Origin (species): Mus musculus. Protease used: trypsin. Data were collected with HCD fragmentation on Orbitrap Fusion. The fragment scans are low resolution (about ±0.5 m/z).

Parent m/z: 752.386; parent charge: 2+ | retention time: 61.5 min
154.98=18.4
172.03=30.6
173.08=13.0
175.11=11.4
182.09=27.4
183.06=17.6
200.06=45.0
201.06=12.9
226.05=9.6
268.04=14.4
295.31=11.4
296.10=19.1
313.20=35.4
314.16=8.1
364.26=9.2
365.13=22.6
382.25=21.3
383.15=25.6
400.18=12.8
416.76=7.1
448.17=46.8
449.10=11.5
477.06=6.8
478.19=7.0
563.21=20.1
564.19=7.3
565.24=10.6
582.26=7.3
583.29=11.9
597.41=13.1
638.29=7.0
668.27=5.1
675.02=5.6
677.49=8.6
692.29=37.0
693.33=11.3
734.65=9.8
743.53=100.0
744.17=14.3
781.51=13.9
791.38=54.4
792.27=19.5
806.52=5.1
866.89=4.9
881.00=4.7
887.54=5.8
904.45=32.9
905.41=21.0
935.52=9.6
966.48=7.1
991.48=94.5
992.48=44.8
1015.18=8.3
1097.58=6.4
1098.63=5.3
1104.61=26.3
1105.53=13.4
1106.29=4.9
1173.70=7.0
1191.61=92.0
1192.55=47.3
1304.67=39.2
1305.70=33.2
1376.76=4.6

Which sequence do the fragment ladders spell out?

The uncharged mass of the precursor at m/z 752.386 (2+) is 1502.757 Da.

y ladder from the C-terminus, baseline water + proton = 19.018:
y1 175.11: +156.09 = R
y? 448.17: +273.06 = possibly S + W (order not shown)
y? 563.21: +115.04 = D
y? 692.29: +129.08 = E
y? 791.38: +99.09 = V
y? 904.45: +113.07 = L/I
y? 991.48: +87.03 = S
y? 1104.61: +113.13 = L/I
y? 1191.61: +87.00 = S
y? 1304.67: +113.06 = L/I
Delta (MH+ - last y): 199.09 = possibly A + K/Q (order not shown)

Starting from a proton (1.007), the b series reads from the N-terminus:
b2 200.06: +199.05 = possibly A + K/Q (order not shown)
b3 313.20: +113.14 = L/I
b4 400.18: +86.98 = S

The steps fix (199.05 Da)LSLSLVED(273.06 Da)R, where a mass stands for residues that they leave open. Leu and Ile weigh the same, so both are written L.

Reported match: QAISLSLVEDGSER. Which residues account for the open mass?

QA accounts for the 199.05 gap (calc. 199.096).
GSE accounts for the 273.06 gap (calc. 273.096).
The whole peptide comes to 1502.758 Da, against 1502.757 measured.

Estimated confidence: 99%
Ions assigned:
| m/z | ion |
|---|---|
| 172.03 | a2 |
| 175.11 | y1 |
| 182.09 | b2-H2O |
| 200.06 | b2 |
| 295.31 | b3-H2O |
| 296.10 | b3-NH3 |
| 313.20 | b3 |
| 382.25 | b4-H2O |
| 383.15 | b4-NH3 |
| 400.18 | b4 |
| 448.17 | y4 |
| 449.10 | y4 isotope |
| 563.21 | y5 |
| 564.19 | y5 isotope |
| 582.26 | b6-H2O |
| 583.29 | b6-NH3 |
| 692.29 | y6 |
| 693.33 | y6 isotope |
| 743.53 | precursor-H2O 2+ |
| 791.38 | y7 |
| 792.27 | y7 isotope |
| 887.54 | y8-NH3 |
| 904.45 | y8 |
| 905.41 | y8 isotope |
| 991.48 | y9 |
| 992.48 | y9 isotope |
| 1104.61 | y10 |
| 1105.53 | y10 isotope |
| 1173.70 | y11-H2O |
| 1191.61 | y11 |
| 1192.55 | y11 isotope |
| 1304.67 | y12 |
| 1305.70 | y12 isotope |